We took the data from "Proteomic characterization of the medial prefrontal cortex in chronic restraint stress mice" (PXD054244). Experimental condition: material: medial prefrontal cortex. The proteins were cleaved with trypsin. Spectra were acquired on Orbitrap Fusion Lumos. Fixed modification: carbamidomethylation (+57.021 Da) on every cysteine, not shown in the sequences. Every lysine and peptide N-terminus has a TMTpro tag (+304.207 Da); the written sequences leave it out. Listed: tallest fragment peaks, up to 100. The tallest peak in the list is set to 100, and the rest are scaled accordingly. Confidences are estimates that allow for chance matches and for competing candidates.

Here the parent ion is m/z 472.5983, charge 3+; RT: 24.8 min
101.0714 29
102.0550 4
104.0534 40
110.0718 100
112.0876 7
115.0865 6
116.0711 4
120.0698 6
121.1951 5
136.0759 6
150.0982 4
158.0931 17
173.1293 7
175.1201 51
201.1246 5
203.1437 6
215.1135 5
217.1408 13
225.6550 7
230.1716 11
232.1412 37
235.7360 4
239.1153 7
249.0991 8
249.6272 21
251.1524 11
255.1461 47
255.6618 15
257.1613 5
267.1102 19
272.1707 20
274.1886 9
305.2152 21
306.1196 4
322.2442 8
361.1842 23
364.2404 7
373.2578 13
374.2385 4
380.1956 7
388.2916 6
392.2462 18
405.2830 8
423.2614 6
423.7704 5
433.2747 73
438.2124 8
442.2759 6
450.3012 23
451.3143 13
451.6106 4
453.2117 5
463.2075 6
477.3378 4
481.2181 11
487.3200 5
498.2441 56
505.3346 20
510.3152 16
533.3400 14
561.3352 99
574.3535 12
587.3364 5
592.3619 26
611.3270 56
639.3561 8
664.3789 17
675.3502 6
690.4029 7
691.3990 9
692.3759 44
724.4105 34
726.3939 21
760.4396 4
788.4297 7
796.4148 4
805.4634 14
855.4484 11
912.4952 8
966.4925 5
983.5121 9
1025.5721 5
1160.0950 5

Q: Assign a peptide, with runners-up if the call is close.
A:
* QQMLLHEGR: confident

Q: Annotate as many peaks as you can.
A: 101.0714 Q immonium, 102.0550 E immonium, 104.0534 M immonium, 110.0718 H immonium, 112.0876 R-NH3 immonium, 158.0931 y1-NH3, 175.1201 y1, 215.1135 y2-NH3, 232.1412 y2, 239.1153 int(HE-CO), 249.0991 int(HE-H2O), 249.6272 y4^2+, 251.1524 int(LH), 267.1102 int(HE), 305.2152 cleaved tag, 361.1842 y3, 380.1956 int(LHE), 405.2830 a1, 433.2747 b1, 481.2181 y4-NH3, 498.2441 y4, 533.3400 a2, 561.3352 b2, 611.3270 y5, 664.3789 a3, 675.3502 b3-NH3, 692.3759 b3, 724.4105 y6, 788.4297 b4-NH3, 805.4634 b4, 855.4484 y7, 966.4925 y8-NH3, 983.5121 y8

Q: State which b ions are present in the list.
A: b1, b2, b3 and b4.

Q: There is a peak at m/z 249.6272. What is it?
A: Ion: y4^2+. m/z: 249.6272. Corresponds to the last 4 residues (HEGR), charge 2+.

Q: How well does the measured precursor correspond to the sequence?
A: Taking 472.5965 as the calculated m/z, the error equals +3.9 ppm.

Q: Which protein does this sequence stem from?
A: Beta-1,3-galactosyltransferase 6 (B3galt6, Q91Z92), residues 286 to 294.